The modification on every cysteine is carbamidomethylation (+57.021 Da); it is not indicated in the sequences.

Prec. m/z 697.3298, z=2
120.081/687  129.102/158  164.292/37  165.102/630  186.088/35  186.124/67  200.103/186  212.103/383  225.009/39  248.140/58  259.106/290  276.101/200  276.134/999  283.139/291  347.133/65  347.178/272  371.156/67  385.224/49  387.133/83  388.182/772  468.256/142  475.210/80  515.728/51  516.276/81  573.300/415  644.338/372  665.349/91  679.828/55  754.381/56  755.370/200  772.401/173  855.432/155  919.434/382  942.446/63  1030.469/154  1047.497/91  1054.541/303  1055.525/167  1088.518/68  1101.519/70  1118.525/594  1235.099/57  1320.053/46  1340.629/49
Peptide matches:
* FQAQM[Oxidation]QAGKPNAS - 99%
Formula: C58H92N18O20S | Precursor mass error: -0.4 ppm | Cleavages seen: 8 of 12 | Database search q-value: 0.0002 | Taxon: Trichoplusia ni | Residues whose order the peaks leave open: F1-Q2, P10-S13
Ion assignments: 276.134 is b2; 388.182 is y4; 120.081 is imm F; 1118.525 is y11; 573.300 is y6; 212.103 is int(PN); 919.434 is y9; 644.338 is y7; 283.139 is int(PNA); 259.106 is b2-NH3; 347.178 is b3; 755.370 is y8-NH3; 276.101 is int(QM[Oxidation]); 200.103 is int(QA); 772.401 is y8; 855.432 is y9-CH4SO; 1030.469 is y10-NH3; 1047.497 is y10; 516.276 is y5; 1101.519 is y11-NH3; 371.156 is y4-NH3; 186.124 is int(GK); 248.140 is a2; 754.381 is y8-H2O; 515.728 is y10-NH3²⁺; 186.088 is int(NA)

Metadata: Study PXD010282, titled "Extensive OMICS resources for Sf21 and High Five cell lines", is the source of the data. Species in the dataset: Spodoptera frugiperda and Trichoplusia ni. The proteins were cleaved with trypsin. Fragment m/z values are singly charged equivalents where a charge could be assigned, and as recorded otherwise.